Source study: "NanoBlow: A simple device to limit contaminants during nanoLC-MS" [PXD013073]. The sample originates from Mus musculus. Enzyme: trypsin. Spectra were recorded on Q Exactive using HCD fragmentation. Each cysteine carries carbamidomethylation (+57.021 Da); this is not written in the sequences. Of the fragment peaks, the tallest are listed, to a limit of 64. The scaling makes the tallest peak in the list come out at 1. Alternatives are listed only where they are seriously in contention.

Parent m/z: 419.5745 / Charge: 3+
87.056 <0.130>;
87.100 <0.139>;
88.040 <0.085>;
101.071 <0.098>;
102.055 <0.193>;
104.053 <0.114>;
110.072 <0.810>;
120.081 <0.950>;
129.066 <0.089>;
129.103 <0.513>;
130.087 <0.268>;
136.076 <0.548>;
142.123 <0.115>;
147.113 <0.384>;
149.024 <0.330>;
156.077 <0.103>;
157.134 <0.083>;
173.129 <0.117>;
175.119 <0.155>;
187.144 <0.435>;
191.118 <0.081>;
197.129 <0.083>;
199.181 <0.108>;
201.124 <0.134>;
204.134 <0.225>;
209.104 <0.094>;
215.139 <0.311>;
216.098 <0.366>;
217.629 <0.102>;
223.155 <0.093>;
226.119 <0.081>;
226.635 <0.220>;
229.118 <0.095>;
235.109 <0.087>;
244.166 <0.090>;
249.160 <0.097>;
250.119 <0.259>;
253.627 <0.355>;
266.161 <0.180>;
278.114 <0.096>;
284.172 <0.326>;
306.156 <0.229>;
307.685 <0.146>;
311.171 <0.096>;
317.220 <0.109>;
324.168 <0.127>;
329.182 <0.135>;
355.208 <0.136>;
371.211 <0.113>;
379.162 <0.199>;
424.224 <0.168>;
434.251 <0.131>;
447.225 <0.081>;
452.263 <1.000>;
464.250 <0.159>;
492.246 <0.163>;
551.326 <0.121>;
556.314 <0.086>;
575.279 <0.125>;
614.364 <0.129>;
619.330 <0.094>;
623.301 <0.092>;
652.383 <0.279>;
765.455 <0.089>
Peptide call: ITNYLTVPAHK
Estimated probability: 99%
Mass error: +7.3 ppm; Bonds covered: 9 of 10; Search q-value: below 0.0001; Protein's organism: Mus musculus; Observed mass: 1255.702 Da; Residues whose order the peaks leave open: I1-T2
Peaks accounted for:
* 452.26 = y4
* 110.07 = immonium H
* 136.08 = immonium Y
* 129.10 = y1-18
* 187.14 = a2
* 147.11 = y1
* 216.10 = int. TN
* 284.17 = y2
* 215.14 = b2
* 652.38 = y6
* 130.09 = y1-17
* 250.12 = int. NY-28
* 306.16 = int. PAH
* 226.64 = y4^2
* 379.16 = int. TNY
* 266.16 = y2-18
* 492.25 = b4
* 464.25 = a4
* 355.21 = y3
* 329.18 = b3
* 201.12 = int. TV
* 434.25 = y4-18
* 87.06 = immonium N
* 551.33 = y5
* 173.13 = int. TV-28
* 311.17 = b3-18
* 278.11 = int. NY
* 209.10 = int. AH
* 197.13 = b2-18